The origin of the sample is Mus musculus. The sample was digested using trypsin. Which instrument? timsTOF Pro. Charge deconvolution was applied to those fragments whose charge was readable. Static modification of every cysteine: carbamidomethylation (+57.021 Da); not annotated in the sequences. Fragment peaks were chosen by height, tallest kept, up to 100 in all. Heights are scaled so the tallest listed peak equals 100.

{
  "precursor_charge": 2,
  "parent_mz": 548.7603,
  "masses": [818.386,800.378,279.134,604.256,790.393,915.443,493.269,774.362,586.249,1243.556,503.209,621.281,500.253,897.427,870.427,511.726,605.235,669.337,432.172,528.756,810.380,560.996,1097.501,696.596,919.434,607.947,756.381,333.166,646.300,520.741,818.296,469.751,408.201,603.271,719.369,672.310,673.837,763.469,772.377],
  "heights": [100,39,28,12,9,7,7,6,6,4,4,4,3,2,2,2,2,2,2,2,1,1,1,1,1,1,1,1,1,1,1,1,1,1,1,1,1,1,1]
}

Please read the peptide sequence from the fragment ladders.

The precursor, m/z 548.7603 with charge state 2+, has neutral mass 1095.506 Da.

b fragments, read from the N-terminus, starting with one proton (1.007):
b ion 432.172: +431.165 = a gap (residues unknown)
b ion 503.209: +71.037 = A
b ion 604.256: +101.047 = T
b ion 818.386: +214.130 = tentatively L/I + T, order unknown
b ion 915.443: +97.057 = P
Beyond the last b ion, up to the whole peptide (MH+, less water): 163.06 = Y

Combined: <431.165>AT<214.130>PY. These steps give only the mass of each gap.

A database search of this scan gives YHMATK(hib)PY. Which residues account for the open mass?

431.165: YHM, 431.163 by calculation
214.130: K(hib), 214.132 by calculation
Peptide mass: 1095.506 Da (calculated).

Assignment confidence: 0.90
Labelled peaks: [(279.134, "y2 +PY"), (493.269, "y3 +K(hib)"), (432.172, "b3 +YHM"), (503.209, "b4 +A"), (604.256, "b5 +T"), (818.386, "b6 +K(hib)"), (915.443, "b7 +P"), (586.249, "b5-18"), (800.378, "b6-18"), (897.427, "b7-18"), (790.393, "a6")]